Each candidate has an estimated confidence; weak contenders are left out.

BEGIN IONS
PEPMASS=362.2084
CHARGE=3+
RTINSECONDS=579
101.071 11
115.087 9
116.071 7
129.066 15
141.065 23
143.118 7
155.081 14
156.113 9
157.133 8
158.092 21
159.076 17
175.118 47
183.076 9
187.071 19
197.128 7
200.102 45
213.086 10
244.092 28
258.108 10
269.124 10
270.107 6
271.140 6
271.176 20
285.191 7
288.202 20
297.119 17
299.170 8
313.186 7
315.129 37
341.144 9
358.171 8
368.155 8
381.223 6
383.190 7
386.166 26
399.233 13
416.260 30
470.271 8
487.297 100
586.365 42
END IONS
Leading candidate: ADAGAIVAQLR
ID confidence: almost certain, 99%
Modified residues: none | Mass error: -0.3 ppm | Share of listed intensity explained: 78% | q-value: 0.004 | Measured neutral mass: 1083.603 Da | Order taken from the database: A1-D2
Peak identities:
* 175.118 = y1
* 288.202 = y2
* 416.260 = y3
* 487.297 = y4
* 586.365 = y5
* 187.071 = b2
* 258.108 = b3
* 315.129 = b4
* 386.166 = b5
* 158.092 = y1-NH3
* 271.176 = y2-NH3
* 399.233 = y3-NH3
* 470.271 = y4-NH3
* 297.119 = b4-H2O
* 368.155 = b5-H2O
* 159.076 = a2
* 358.171 = a5
* 129.066 = int AG
* 200.102 = int AQ
* 244.092 = int DAG
* 299.170 = int VAQ
* 313.186 = int AQL
* 101.071 = imm(Q)

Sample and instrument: Peptides were produced with trypsin as the protease. Instrument: Q Exactive (fragmentation by HCD).